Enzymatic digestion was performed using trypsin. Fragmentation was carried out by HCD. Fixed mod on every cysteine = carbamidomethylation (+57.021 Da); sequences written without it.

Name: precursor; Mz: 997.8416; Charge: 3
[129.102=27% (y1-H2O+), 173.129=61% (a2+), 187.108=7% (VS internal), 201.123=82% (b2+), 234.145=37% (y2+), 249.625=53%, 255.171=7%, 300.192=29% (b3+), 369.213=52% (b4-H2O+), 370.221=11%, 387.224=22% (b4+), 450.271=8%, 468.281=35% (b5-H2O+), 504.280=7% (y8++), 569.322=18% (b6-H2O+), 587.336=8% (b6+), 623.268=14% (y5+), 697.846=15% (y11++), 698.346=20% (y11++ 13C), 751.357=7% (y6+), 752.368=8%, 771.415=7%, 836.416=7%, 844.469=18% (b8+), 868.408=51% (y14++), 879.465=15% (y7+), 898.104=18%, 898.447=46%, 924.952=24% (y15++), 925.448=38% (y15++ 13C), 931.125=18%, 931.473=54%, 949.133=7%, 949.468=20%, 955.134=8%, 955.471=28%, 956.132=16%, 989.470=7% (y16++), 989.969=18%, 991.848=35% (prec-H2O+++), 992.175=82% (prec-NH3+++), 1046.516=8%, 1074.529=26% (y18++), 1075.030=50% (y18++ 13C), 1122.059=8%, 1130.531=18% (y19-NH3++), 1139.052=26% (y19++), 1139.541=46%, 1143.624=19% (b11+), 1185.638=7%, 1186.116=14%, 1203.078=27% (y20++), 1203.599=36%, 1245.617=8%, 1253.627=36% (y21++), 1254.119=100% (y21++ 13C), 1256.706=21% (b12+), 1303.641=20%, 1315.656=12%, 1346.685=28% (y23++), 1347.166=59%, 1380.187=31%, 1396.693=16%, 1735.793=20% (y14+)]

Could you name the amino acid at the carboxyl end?
The residue is lysine (K).

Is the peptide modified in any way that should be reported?
Negative.

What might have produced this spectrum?
SLVSVTKEGLELPEDEEEKKKMEESK
Probability: 99%

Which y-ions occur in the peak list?
y2, y5, y6, y7, y8, y11, y14, y15, y16, y18, y19, y20, y21 and y23.